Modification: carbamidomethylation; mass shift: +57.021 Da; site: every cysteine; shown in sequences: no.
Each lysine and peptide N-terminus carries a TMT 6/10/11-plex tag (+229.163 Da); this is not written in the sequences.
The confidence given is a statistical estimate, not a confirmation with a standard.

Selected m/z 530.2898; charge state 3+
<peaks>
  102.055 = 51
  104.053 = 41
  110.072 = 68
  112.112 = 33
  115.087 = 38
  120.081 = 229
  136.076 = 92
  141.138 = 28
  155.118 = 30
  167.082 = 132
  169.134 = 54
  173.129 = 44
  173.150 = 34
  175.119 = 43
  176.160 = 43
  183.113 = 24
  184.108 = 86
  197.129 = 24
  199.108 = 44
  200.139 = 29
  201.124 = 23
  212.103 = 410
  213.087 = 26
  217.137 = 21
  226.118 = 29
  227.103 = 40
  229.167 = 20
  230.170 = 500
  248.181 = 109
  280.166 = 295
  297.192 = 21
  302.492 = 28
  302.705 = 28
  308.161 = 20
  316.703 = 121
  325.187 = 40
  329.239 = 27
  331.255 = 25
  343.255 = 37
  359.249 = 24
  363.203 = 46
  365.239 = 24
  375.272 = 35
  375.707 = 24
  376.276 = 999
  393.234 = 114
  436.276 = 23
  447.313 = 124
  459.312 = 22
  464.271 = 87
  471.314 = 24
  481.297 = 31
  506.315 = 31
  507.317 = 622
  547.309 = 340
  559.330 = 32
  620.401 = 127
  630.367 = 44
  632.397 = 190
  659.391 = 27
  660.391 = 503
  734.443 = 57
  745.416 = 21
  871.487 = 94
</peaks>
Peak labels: y1 +K = 376.276, y2 +M = 507.317, y3 +I = 620.401, y4 +N = 734.443, b1 +Y = 393.234, b2 +A = 464.271, y1-NH3 = 359.249, b3-H3PO4 = 547.309, b4-H3PO4 = 660.391, b6-H3PO4 = 871.487, a1 = 365.239, a2 = 436.276, int PN-CO = 184.108, int PN = 212.103, int LPN = 325.187, immonium M = 104.053, immonium Y = 136.076, tag ion = 230.170
Proposed sequence: YAT(+79.97)LPNIMK
How sure: 0.99
Runners-up: -
Molecular formula: C64[13C]8H120N13[15N]2O20PS
Theoretical neutral mass: 1587.8501 Da
Mass error: -1.6 ppm
Intensity explained: 63%
Protein match: Electron transfer flavoprotein subunit beta (ETFB, P38117)
Species: Homo sapiens
Observed mass: 1587.848 Da

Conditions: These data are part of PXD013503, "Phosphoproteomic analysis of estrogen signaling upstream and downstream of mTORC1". The biological source of the sample is Homo sapiens. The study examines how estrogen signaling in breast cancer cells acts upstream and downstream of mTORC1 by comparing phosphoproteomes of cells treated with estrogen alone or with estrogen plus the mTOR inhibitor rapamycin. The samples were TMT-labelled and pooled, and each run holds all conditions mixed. Conditions of this sample: strain: MCF-7; material: cells; mixed conditions: estrogen; estrogen plus rapamycin. Data were collected on Q Exactive.